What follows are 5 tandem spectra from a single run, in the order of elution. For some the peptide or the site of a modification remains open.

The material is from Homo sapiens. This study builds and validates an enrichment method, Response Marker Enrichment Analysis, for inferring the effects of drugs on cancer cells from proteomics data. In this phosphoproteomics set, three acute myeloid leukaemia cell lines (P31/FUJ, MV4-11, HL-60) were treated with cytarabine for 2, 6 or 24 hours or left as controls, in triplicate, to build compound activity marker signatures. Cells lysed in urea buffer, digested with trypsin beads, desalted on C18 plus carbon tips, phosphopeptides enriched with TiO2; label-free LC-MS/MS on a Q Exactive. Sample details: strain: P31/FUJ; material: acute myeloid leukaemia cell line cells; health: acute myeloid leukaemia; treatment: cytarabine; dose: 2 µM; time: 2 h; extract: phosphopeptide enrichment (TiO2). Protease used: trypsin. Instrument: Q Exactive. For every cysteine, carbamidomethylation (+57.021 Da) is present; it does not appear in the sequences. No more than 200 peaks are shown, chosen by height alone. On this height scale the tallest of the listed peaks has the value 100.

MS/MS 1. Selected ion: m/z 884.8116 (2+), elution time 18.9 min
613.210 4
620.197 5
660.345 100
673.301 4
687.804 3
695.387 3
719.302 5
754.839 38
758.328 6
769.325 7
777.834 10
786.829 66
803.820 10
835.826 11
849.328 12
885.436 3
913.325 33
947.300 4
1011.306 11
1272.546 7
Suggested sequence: YHGHS(ph)M(ox)SDPGVS(ph)YR - very weak; YHGHSM(ox)S(ph)DPGVS(ph)YR - very weak
These differ only in where the modification sits.
Annotated peaks (top candidate): 660.345 [y6-98] | 913.325 [b8-98] | 835.826 [prec-98^2] | 1011.306 [b8] | 758.328 [y6] | 947.300 [b8-64]

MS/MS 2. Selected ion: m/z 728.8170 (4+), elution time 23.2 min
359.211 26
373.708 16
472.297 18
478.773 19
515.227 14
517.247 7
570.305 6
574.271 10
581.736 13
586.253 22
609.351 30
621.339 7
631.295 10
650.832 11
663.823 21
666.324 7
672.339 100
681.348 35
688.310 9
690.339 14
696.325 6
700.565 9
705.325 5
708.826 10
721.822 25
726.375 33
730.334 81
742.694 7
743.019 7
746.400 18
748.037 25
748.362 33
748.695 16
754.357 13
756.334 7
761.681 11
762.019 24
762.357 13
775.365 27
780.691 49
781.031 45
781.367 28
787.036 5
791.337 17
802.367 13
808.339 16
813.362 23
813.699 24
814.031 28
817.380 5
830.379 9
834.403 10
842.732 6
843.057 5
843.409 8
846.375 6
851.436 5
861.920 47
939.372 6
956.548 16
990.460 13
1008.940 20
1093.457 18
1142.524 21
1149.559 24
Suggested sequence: SGSGSVGNGSSRYS(ph)PSQNS(ph)PIHHIPSR - very weak; SGSGS(ph)VGNGSSRYSPSQNS(ph)PIHHIPSR - very weak; S(ph)GSGSVGNGSSRYSPSQNS(ph)PIHHIPSR - very weak; SGS(ph)GSVGNGSSRYSPSQNS(ph)PIHHIPSR - very weak
These differ only in where the modification sits.
Annotated peaks (top candidate): 726.375 [y13-98^2] | 609.351 [y5] | 814.031 [y21^3 M+2] | 775.365 [y13^2] | 359.211 [y3] | 813.699 [y21^3 M+1] | 813.362 [y21^3] | 478.773 [y8^2] | 746.400 [y6] | 472.297 [y4] | 373.708 [y6^2] | 956.548 [y8] | 756.334 [y19^3] | 517.247 [y13^3] | 846.375 [y22^3] | 570.305 [y10-98^2]

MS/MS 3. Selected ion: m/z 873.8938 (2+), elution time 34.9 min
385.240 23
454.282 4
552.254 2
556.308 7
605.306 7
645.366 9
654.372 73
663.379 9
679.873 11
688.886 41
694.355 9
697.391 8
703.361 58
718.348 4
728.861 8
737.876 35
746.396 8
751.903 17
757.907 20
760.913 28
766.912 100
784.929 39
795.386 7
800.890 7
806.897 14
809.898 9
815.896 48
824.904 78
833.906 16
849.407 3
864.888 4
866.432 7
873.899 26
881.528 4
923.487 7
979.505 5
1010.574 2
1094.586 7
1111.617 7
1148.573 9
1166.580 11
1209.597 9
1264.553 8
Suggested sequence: SSS(ph)PVTELASRS(ph)PIR - very strong
Bond coverage: 6 of 14
Annotated peaks: 824.904 [prec-98^2] | 654.372 [y12-98^2] | 703.361 [y12^2] | 737.876 [y13-98^2] | 873.899 [prec^2] | 694.355 [y12-18^2] | 1209.597 [y10] | 1264.553 [b12-98] | 1111.617 [y10-98] | 866.432 [y7] | 795.386 [y6] | 605.306 [y10^2] | 556.308 [y10-98^2] | 979.505 [y8] | 881.528 [y8-98] | 454.282 [y4-98] | 864.888 [prec-18^2] | 849.407 [y7-17] | 1010.574 [y9-98] | 552.254 [y4]

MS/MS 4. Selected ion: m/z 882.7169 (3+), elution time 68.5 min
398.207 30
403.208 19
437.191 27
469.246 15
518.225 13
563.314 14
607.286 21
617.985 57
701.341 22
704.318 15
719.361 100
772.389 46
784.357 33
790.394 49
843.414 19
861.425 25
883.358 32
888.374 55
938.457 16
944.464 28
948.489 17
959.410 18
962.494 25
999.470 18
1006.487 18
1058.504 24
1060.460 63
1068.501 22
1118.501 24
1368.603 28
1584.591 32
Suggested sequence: LCYVALDFEQEM(ox)ATAASS(ph)SSLEK - weak; LCYVALDFEQEM(ox)ATAAS(ph)SSSLEK - very weak; LCYVALDFEQEM(ox)ATAASSS(ph)SLEK - very weak; LCYVALDFEQEM(ox)ATAASSSS(ph)LEK - very weak
These differ only in where the modification sits.
Annotated peaks (top candidate): 719.361 [y7-98] | 1060.460 [y10] | 888.374 [y8] | 790.394 [y8-98] | 1368.603 [b11] | 437.191 [b3] | 962.494 [y10-98] | 861.425 [y9-98] | 607.286 [b5] | 959.410 [y9] | 563.314 [y5]

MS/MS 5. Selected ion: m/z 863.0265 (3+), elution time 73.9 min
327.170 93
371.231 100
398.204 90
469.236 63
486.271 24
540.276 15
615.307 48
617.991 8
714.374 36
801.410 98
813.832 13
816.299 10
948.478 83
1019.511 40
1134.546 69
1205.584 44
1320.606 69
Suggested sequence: (ac)-AAAAAAAGDS(ph)DSWDADAFSVEDPVR - moderate; (ac)-AAAAAAAGDSDS(ph)WDADAFSVEDPVR - very weak
These differ only in where the modification sits.
Annotated peaks (top candidate): 801.410 [y7] | 327.170 [b4] | 398.204 [b5] | 948.478 [y8] | 1134.546 [y10] | 1320.606 [y12] | 469.236 [b6] | 615.307 [y5] | 1205.584 [y11] | 1019.511 [y9] | 714.374 [y6] | 486.271 [y4] | 540.276 [b7]